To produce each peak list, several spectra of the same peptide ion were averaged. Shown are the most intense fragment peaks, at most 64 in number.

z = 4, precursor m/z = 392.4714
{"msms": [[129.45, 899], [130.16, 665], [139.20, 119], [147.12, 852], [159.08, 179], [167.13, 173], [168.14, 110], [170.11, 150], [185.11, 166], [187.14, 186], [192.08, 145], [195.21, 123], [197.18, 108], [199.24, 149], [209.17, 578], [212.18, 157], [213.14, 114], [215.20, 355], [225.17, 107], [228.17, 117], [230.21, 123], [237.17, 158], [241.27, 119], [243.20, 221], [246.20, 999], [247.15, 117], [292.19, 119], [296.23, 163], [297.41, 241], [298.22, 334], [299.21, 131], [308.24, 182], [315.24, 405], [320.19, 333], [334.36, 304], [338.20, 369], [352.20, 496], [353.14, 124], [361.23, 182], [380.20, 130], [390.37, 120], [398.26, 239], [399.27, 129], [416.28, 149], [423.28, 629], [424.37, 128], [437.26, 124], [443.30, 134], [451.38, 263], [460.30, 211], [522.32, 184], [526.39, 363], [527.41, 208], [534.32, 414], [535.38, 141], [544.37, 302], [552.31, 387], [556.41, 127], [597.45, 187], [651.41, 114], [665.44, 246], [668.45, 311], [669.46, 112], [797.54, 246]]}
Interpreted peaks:
y1 147.12
y2 246.20
y3 361.23
y4 460.30
y5 597.45
y6 668.45
y7 797.54
b2 315.24
b3 443.30
b4 544.37
y6-NH3 651.41
imm W 159.08
y6+i 669.46
Interpretation: KWQTLIEAHVDVK 98%
Bond coverage: 10 of 12

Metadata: The sample was obtained from Zea mays. Method used for fragmentation: HCD. Expect fragment mass errors of up to 0.5 m/z.